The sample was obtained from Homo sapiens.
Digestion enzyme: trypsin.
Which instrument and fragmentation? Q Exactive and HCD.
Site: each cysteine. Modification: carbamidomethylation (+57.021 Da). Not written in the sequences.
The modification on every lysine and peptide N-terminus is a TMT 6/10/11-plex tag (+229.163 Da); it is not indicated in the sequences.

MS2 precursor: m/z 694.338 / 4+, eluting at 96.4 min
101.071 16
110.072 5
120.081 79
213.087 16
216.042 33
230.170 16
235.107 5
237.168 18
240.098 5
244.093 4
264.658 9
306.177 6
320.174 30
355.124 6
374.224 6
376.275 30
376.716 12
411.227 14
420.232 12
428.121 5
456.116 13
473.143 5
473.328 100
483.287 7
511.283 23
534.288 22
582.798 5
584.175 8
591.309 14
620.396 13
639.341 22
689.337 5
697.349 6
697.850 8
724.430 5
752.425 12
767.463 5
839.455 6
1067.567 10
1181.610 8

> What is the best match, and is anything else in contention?
GSHQISLDNPDY(ph)QQDFFPK (secure)

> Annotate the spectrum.
101.071 Q immonium, 110.072 H immonium, 120.081 F immonium, 213.087 internal-PD, 216.042 Y(ph) immonium, 230.170 intact tag, 237.168 y2++, 244.093 internal-QD, 320.174 b4++, 374.224 b2, 376.275 y1, 376.716 b5++, 411.227 b6-H2O++, 420.232 b6++, 456.116 internal-PDY(ph), 473.328 y2, 483.287 a3, 511.283 b3, 534.288 b8++, 582.798 b9-NH3++, 584.175 internal-PDY(ph)Q, 591.309 b9++, 620.396 y3, 639.341 b4, 697.349 b11++, 697.850 b11++ isotope, 724.430 a5, 752.425 b5, 767.463 y4, 839.455 b6, 1067.567 b8, 1181.610 b9

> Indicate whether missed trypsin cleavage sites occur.
None present.

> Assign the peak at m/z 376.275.
You are looking at y1 at m/z 376.275, which corresponds to the last residue (K), charge 1+.